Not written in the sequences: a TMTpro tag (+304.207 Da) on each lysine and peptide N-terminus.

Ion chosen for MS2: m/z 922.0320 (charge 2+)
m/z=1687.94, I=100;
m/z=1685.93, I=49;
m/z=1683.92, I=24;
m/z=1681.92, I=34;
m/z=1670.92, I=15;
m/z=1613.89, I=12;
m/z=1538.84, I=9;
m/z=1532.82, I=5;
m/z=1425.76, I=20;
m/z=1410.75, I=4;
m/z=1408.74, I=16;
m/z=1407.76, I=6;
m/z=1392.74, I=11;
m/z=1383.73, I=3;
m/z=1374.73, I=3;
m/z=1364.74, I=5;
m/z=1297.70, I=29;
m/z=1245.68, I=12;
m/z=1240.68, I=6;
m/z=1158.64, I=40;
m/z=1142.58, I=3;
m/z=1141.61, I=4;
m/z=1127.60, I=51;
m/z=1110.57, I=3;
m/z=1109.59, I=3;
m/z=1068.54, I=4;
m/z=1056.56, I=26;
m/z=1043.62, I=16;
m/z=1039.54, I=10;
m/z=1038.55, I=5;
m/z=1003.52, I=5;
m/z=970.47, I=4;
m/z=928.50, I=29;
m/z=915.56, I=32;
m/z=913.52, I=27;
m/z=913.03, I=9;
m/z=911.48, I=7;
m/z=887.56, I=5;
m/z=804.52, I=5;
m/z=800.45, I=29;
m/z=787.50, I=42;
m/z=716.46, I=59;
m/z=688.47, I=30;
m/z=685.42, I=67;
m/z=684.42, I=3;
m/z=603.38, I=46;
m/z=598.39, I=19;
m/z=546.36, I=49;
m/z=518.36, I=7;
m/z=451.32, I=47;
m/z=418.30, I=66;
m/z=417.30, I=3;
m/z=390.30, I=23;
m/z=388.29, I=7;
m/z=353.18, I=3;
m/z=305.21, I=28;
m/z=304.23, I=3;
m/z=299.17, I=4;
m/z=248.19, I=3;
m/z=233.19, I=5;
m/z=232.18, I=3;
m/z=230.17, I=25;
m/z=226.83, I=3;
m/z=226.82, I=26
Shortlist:
  LQGIAQQN[Deamidated]SFK | very strong
Modifications: deamidation on N8
Calculated mass: 1842.0496 Da
Backbone bonds with an ion: 10 of 10
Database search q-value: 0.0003
Measured neutral mass: 1842.049 Da
Stretches of unproven order: none
Fragment matches:
451.32 y1
598.39 y2
685.42 y3
800.45 y4
928.50 y5
1056.56 y6
1127.60 y7
1240.68 y8
1297.70 y9
1425.76 y10
418.30 b1
546.36 b2
603.38 b3
716.46 b4
787.50 b5
915.56 b6
1043.62 b7
1158.64 b8
1245.68 b9
1392.74 b10
911.48 y5-NH3
1038.55 y6-H2O
1039.54 y6-NH3
1109.59 y7-H2O
1110.57 y7-NH3
1407.76 y10-H2O
1408.74 y10-NH3
1141.61 b8-NH3
1374.73 b10-H2O
390.30 a1
518.36 a2
688.47 a4
887.56 a6
1364.74 a10
913.03 p-H2O++
913.52 p-NH3++
299.17 internal QGI
305.21 intact tag

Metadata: Protein cleavage by trypsin. Instrument | Orbitrap Fusion Lumos.